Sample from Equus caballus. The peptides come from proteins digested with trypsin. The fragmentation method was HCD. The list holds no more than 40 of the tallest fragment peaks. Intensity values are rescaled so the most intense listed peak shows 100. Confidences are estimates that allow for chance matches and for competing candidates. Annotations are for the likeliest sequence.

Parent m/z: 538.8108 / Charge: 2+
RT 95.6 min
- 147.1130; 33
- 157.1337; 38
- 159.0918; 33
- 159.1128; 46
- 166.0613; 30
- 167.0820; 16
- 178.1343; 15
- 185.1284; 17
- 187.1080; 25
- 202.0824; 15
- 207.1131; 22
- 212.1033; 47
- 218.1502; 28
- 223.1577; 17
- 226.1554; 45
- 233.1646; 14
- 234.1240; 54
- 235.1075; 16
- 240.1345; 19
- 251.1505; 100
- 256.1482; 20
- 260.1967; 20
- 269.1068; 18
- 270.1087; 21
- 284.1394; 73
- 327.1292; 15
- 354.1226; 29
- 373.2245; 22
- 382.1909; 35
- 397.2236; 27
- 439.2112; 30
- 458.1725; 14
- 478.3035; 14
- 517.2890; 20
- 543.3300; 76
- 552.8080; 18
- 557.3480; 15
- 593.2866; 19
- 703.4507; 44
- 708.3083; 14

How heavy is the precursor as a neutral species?
That works out to 1075.607 Da: (m/z − 1.00728) × 2.

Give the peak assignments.
147.1130 y1 | 260.1967 y2 | 543.3300 y4 | 187.1080 b2 | 159.1128 a2 | 159.0918 imm W

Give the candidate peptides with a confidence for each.
1. VSSFLPWIK (0.99)

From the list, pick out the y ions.
y1, y2 and y4.

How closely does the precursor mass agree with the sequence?
The m/z calculates to 538.8106, so the error is +0.4 ppm.

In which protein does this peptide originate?
Peptidase S1 domain-containing protein (A0A5F5PPX4), residues 256 to 264 (shared; other genes: 10).

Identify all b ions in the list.
b2.